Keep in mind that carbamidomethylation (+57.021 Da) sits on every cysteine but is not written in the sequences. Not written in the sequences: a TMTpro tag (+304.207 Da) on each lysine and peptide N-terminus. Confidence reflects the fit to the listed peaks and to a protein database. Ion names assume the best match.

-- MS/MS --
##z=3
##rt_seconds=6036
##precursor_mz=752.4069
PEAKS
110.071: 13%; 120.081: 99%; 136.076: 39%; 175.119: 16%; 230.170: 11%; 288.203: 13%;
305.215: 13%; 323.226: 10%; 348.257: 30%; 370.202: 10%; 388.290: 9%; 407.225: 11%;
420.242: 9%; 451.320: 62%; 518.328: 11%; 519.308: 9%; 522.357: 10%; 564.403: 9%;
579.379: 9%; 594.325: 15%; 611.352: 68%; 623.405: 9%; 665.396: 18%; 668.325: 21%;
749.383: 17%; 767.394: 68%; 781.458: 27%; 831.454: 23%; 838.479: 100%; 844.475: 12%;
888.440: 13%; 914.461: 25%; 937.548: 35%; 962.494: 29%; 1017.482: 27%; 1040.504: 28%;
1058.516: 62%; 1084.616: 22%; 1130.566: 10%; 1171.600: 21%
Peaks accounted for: 175.119 = y1 +R, 288.203 = y2 +L, 611.352 = y5 +PPE, 781.458 = y7 +GL, 838.479 = y8 +G, 937.548 = y9 +V, 1084.616 = y10 +F, 420.242 = b1 +D, 668.325 = b3 +M(+15.99)T, 767.394 = b4 +V, 914.461 = b5 +F, 1058.516 = b7 +SG, 1171.600 = b8 +L, 594.325 = y5-NH3, 749.383 = b4-H2O, 1040.504 = b7-H2O, 120.081 = immonium F, 305.215 = tag ion
Matches: {"DM(+15.99)TVFSGLFVGGLPPELR": "very high"}
Modifications: oxidation on M2 | Formula: C97[13C]7H164N22[15N]2O29S | Precursor error: -0.2 ppm | Matched intensity: 63% | Bond coverage: 12 of 17 | Protein: Neurexin-1 (Nrxn1, Q63372) | Position in protein: 146-163 | Precursor neutral mass: 2254.199 Da | Stretches of unproven order: M2-T3, S6-G7, G12-L13, P14-E16

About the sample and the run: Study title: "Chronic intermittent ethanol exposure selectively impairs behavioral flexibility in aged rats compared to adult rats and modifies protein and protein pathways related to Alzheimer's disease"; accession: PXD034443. Source species: Rattus norvegicus. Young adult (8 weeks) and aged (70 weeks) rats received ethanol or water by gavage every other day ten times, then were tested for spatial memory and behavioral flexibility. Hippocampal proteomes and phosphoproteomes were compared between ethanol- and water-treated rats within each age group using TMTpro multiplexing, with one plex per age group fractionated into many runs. Recorded for this sample: material: hippocampus; time: young adult (8 weeks old at start); tmt mix: ethanol gavage and water gavage rats; fraction: 11. The protease used was trypsin. Tandem mass spectra were obtained on Q Exactive HF.